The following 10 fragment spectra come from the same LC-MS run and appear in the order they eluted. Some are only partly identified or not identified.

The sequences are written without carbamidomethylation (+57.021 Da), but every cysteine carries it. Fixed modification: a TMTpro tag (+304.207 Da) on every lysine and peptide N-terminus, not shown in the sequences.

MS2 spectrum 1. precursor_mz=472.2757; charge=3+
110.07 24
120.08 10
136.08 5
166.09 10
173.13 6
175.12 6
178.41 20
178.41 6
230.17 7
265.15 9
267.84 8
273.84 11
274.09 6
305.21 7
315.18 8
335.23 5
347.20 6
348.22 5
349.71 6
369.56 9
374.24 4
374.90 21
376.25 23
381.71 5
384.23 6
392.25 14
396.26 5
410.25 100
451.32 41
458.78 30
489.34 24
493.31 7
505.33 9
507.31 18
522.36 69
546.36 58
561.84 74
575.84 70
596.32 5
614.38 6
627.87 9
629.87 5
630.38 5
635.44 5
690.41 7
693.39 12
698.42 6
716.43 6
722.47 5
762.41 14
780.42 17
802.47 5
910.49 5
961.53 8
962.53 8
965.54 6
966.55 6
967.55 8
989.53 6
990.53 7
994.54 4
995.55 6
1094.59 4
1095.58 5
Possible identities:
- SLGTRPPHVF, 0.99
Peak assignments:
- b5++, 410.25
- b8++, 575.84
- b6++, 458.78
- H immonium, 110.07
- b7++, 507.31
- b1, 392.25
- y1, 166.09
- F immonium, 120.08
- y2, 265.15
- b2, 505.33
- internal GTR, 315.18
- tag ion, 305.21
- y5, 596.32
- b5-NH3, 802.47
- y8, 910.49

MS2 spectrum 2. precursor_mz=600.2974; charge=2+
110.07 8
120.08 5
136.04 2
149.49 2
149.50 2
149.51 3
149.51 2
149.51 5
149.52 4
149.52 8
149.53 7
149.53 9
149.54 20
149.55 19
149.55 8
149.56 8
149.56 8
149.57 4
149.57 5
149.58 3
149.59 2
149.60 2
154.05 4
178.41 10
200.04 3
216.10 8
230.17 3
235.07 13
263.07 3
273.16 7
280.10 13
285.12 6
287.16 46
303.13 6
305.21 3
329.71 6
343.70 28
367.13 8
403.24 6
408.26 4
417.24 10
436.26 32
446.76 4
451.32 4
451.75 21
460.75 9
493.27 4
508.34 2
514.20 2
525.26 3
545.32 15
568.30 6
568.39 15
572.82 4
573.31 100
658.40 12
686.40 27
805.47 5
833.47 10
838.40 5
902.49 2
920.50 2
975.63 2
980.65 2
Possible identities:
- MHIFSM[Oxidation]N, 0.98
Peak assignments:
- b2, 573.31
- b1, 436.26
- b3, 686.40
- b5-H2O++, 451.75
- a2, 545.32
- y2, 280.10
- internal SM[Oxidation], 235.07
- a3, 658.40
- b4, 833.47
- b4++, 417.24
- b5++, 460.75
- y2-CH4SO, 216.10
- H immonium, 110.07
- y3, 367.13
- y3-CH4SO, 303.13
- prec-CH4SO++, 568.30
- F immonium, 120.08
- a4, 805.47
- a1, 408.26
- tag ion, 305.21
- y2-NH3, 263.07
- b6-H2O++, 525.26
- b5, 920.50
- b5-H2O, 902.49
- y4, 514.20

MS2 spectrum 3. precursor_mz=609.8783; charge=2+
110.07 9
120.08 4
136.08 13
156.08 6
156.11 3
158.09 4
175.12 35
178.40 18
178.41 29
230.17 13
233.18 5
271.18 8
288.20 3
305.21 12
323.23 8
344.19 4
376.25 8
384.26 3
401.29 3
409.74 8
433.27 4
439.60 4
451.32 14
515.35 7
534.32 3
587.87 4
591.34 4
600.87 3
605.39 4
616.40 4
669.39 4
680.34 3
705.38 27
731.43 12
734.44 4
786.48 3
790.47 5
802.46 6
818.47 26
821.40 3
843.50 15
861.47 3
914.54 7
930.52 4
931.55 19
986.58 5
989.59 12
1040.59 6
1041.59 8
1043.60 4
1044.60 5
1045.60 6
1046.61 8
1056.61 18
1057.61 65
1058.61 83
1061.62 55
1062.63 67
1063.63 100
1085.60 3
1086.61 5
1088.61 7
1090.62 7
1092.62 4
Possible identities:
- AGTGNLLLR, 0.99
Peak assignments:
- y1, 175.12
- b5, 705.38
- b6, 818.47
- b7, 931.55
- y8, 843.50
- tag ion, 305.21
- b1, 376.25
- y2-NH3, 271.18
- a6, 790.47
- b4, 591.34
- y1-NH3, 158.09
- b2, 433.27
- y2, 288.20
- y3, 401.29
- prec-H2O++, 600.87
- y7, 786.48
- y3-NH3, 384.26
- b3, 534.32

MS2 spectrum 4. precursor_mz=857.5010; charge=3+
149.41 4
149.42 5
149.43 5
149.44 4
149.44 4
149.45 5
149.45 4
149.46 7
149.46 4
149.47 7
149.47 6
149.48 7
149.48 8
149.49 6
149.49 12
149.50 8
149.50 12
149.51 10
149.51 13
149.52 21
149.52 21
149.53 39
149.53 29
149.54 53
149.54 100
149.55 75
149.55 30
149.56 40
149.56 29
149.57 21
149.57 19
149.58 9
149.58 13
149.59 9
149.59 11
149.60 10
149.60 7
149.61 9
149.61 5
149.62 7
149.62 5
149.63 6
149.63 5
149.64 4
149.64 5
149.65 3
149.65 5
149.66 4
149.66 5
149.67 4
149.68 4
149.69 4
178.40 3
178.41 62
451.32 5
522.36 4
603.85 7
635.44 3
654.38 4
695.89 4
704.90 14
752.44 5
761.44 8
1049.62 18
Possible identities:
- QKPEDTTIPSTELAK, 0.85
Peak assignments:
- y7, 1049.62
- b7++, 704.90
- b8++, 761.44
- b5++, 603.85
- b8-H2O++, 752.44
- y1, 451.32
- y2, 522.36
- b6++, 654.38
- b7-H2O++, 695.89
- y3, 635.44

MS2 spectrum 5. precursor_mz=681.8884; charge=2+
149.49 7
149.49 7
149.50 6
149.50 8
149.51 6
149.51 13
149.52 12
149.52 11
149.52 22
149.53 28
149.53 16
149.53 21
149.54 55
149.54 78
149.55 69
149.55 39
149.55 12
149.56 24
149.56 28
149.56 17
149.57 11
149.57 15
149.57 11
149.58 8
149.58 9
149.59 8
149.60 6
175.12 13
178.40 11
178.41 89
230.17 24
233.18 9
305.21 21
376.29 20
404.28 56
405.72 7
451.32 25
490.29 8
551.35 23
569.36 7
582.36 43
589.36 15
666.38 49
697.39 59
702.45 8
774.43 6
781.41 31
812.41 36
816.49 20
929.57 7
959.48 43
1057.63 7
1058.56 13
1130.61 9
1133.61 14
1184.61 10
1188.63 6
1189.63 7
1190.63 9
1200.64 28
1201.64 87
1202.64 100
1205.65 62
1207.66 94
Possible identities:
- GQVLNIQMR, 0.80
Peak assignments:
- tag ion, 305.21
- b5, 816.49
- b3, 589.36
- y1, 175.12
- b4, 702.45
- b2, 490.29
- b6, 929.57
- b7, 1057.63
- y6, 774.43

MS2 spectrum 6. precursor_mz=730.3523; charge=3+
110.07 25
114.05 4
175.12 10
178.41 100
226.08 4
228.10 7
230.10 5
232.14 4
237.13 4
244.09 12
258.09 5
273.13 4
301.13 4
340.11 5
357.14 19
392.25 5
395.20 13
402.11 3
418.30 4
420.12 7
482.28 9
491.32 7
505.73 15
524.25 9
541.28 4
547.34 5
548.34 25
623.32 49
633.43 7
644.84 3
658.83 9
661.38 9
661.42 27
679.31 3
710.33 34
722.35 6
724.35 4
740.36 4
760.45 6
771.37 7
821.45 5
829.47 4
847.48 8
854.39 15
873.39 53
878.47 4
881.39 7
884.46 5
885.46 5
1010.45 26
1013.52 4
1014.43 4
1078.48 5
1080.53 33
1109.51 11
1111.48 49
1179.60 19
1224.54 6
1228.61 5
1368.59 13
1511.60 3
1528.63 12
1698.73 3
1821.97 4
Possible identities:
- SVGICGSDVHYWEYGR, 0.99
Peak assignments:
- y6, 873.39
- y5, 710.33
- b8, 1080.53
- b4, 661.42
- y7, 1010.45
- b3, 548.34
- H immonium, 110.07
- b9, 1179.60
- y7++, 505.73
- y3, 395.20
- y11, 1368.59
- y12, 1528.63
- y8, 1109.51
- y1, 175.12
- y4, 524.25
- b10++, 658.83
- internal CGSD, 420.12
- a4, 633.43
- b2, 491.32
- y9, 1224.54
- b5, 821.45
- b1, 392.25
- internal VH, 237.13
- prec-H2O+++, 724.35
- b11++, 740.36
- internal HY-CO, 273.13
- y2, 232.14
- internal HY, 301.13
- b6, 878.47
- y14, 1698.73
- y12-NH3, 1511.60

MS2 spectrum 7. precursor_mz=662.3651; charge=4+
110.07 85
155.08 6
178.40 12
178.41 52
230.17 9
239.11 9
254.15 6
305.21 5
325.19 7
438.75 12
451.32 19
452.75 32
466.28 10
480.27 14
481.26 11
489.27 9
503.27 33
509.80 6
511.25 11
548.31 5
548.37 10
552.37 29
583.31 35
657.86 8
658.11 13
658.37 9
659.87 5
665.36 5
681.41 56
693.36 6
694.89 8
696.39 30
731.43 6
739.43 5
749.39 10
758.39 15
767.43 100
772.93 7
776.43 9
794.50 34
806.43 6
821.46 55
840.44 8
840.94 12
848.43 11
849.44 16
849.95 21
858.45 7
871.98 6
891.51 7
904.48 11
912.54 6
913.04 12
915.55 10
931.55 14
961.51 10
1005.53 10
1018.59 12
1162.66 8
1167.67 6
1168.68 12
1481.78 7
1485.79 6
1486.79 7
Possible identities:
- YDIAHTPGVAADLSHIETK, 0.99
Peak assignments:
- b4, 767.43
- H immonium, 110.07
- y3, 681.41
- y13++, 821.46
- b2, 583.31
- y4, 794.50
- b6++, 503.27
- b5++, 452.75
- b3, 696.39
- y2, 552.37
- b14-H2O++ M+1, 849.95
- y1, 451.32
- b14-H2O++, 849.44
- b12++, 758.39
- y5, 931.55
- prec-NH3++++, 658.11
- y6, 1018.59
- b5, 904.48
- internal PGVAAD, 511.25
- b6, 1005.53
- b12-H2O++, 749.39
- y5++, 466.28
- prec-NH3++++ M+1, 658.37
- internal HT, 239.11
- y10++, 694.89
- prec-H2O++++, 657.86
- y12++, 772.93
- internal PGVA, 325.19
- b14++, 858.45
- y6++, 509.80
- internal PGV, 254.15
- internal PG, 155.08
- y14++, 871.98
- b10++, 665.36
- tag ion, 305.21
- a4, 739.43

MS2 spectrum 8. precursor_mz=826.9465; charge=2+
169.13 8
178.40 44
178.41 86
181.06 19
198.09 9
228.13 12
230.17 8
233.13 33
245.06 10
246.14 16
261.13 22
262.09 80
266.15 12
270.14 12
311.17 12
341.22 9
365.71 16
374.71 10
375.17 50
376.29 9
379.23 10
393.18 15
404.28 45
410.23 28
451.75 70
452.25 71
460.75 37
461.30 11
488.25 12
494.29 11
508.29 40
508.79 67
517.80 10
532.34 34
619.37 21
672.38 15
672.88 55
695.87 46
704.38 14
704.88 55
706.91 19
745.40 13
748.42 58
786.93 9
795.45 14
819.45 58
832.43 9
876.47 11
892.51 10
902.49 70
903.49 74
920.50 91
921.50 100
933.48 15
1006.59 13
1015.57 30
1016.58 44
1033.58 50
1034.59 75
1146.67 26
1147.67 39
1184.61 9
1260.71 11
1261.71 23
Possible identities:
- VGASEATLLNM[Oxidation]LN, 0.99
Peak assignments:
- b7 M+1, 921.50
- b7, 920.50
- b7-H2O M+1, 903.49
- b7-H2O, 902.49
- b5, 748.42
- b6, 819.45
- b8, 1033.58
- y3-H2O, 375.17
- b1, 404.28
- b3, 532.34
- b8-H2O, 1015.57
- b9, 1146.67
- b4, 619.37
- y2, 246.14
- y3, 393.18
- y2-H2O, 228.13
- internal LLNM[Oxidation], 488.25
- b2, 461.30
- b10, 1260.71
- a7, 892.51
- a1, 376.29
- internal LLN, 341.22

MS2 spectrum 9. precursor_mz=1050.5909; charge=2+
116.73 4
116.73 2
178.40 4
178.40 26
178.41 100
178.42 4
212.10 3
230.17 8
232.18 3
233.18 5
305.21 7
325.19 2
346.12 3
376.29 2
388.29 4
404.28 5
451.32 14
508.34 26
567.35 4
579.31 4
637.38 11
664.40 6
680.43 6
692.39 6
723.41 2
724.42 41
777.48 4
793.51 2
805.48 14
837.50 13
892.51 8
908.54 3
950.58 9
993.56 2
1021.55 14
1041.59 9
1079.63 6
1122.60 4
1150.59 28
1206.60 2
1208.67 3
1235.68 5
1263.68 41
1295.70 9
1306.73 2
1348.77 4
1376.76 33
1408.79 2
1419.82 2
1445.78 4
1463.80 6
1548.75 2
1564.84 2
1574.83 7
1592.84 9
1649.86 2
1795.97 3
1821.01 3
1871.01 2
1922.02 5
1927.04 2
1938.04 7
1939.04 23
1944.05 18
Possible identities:
- Q[Ammonia-loss]YIISEELISEGK, 0.75
Peak assignments:
- y4, 724.42
- b8, 1263.68
- b9, 1376.76
- b7, 1150.59
- y2, 508.34
- y1, 451.32
- b6, 1021.55
- b4, 805.48
- y5, 837.50
- y3, 637.38
- y9, 1295.70
- prec-H2O++, 1041.59
- y6, 950.58
- b11, 1592.84
- b5, 892.51
- b11-H2O, 1574.83
- tag ion, 305.21
- a3, 664.40
- y7, 1079.63
- b3, 692.39
- b10, 1463.80
- a8, 1235.68
- b10-H2O, 1445.78
- a7, 1122.60
- a9, 1348.77
- a4, 777.48
- b2, 579.31
- y8, 1208.67
- internal SEE, 346.12
- b12, 1649.86
- a6, 993.56
- y10, 1408.79
- a11, 1564.84

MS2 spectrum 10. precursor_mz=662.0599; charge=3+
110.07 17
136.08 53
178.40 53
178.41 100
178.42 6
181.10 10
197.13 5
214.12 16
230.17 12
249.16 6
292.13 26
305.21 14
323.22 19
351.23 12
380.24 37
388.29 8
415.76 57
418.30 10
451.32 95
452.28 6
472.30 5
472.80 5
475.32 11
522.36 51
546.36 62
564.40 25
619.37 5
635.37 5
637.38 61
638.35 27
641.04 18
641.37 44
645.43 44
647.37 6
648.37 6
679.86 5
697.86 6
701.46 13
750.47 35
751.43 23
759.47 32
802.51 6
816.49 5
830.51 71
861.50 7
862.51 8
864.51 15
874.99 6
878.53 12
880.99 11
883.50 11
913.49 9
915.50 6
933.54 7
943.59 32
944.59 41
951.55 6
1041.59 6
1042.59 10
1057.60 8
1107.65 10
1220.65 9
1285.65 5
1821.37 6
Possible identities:
- LGAVNALYQLDAK, 0.99
Peak assignments:
- y1, 451.32
- b6, 830.51
- b3, 546.36
- y3, 637.38
- Y immonium, 136.08
- y2, 522.36
- b4, 645.43
- y4, 750.47
- b5, 759.47
- b7, 943.59
- internal YQ, 292.13
- internal VN, 214.12
- tag ion, 305.21
- y5, 878.53
- b2, 475.32
- b1, 418.30
- y5-NH3 M+1, 862.51
- y5-NH3, 861.50
- a6, 802.51
- y6, 1041.59
- y3-H2O, 619.37

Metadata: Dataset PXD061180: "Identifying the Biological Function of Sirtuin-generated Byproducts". Taxonomy: Homo sapiens. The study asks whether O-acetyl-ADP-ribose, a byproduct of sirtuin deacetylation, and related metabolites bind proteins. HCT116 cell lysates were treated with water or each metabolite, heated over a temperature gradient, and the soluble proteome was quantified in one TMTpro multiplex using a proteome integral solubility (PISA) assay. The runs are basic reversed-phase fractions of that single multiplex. Proteolysis was carried out with trypsin. Tandem mass spectra were obtained on Orbitrap Fusion Lumos by means of HCD fragmentation.